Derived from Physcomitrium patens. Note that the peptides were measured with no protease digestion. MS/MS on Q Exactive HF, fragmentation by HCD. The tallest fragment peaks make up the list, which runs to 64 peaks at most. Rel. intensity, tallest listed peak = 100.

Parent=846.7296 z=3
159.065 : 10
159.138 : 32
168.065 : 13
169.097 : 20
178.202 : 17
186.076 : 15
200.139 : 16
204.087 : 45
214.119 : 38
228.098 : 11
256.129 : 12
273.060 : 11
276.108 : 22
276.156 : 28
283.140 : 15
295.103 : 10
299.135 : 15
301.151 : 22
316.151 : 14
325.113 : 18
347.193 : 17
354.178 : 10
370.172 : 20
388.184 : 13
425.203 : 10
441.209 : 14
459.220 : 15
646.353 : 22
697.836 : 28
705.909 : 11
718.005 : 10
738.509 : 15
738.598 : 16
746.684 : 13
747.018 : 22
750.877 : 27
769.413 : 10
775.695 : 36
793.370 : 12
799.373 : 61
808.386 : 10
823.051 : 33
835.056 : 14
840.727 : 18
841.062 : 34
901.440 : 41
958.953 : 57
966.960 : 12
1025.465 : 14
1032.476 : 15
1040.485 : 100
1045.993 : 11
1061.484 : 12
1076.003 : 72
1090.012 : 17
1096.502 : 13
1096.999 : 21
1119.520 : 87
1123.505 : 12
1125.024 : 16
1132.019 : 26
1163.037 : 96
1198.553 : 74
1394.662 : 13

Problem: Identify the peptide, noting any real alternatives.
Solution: AAASSAYDSVDKANRYETYQAKE 0.99

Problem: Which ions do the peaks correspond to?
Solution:
200.139,internal KA
214.119,b3+
276.156,y2+
283.140,b4-H2O+
301.151,b4+
347.193,y3+
370.172,b5-H2O+
388.184,b5+
441.209,b6-H2O+
459.220,b6+
750.877,y12++
775.695,y20+++
799.373,y21+++
808.386,y13++
823.051,y22+++
840.727,prec-H2O+++
841.062,prec-NH3+++
901.440,y15++
958.953,y16++
1032.476,b19++
1040.485,y17++
1076.003,y18++
1096.502,b20++
1096.999,b20++ isotope
1119.520,y19++
1123.505,b21-NH3++
1132.019,b21++
1163.037,y20++
1198.553,y21++